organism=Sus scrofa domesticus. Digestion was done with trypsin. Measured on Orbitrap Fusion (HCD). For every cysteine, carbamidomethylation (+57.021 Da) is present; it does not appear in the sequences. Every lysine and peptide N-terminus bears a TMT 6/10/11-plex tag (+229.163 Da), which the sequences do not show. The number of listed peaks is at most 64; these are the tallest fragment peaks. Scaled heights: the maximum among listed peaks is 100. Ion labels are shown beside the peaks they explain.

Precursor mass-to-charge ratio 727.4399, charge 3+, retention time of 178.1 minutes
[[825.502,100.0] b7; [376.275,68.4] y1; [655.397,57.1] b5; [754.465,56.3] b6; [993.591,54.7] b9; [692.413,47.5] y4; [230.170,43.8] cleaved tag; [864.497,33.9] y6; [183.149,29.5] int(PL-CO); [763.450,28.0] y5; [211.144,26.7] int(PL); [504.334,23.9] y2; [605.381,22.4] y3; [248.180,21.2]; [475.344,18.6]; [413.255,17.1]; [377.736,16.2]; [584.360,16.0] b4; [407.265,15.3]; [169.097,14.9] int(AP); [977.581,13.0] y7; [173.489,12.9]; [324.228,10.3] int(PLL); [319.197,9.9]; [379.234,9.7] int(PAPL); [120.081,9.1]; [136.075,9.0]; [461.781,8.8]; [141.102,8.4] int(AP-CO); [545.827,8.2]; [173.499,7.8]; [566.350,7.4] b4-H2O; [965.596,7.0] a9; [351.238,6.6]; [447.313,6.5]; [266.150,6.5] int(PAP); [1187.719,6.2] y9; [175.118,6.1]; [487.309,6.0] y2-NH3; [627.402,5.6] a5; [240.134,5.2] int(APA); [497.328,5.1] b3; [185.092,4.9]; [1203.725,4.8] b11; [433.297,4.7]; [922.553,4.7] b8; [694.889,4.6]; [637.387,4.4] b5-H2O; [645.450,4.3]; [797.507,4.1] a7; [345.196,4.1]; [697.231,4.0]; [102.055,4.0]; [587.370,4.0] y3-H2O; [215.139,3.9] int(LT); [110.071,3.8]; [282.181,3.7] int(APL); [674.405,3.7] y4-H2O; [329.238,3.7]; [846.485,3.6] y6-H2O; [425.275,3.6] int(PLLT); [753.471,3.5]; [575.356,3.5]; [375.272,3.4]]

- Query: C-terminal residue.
  Lysine, written K.

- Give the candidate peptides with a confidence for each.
  GPLSAVAPAPLLTASTQK
Estimated confidence: near certain, 99%
Also possible: none close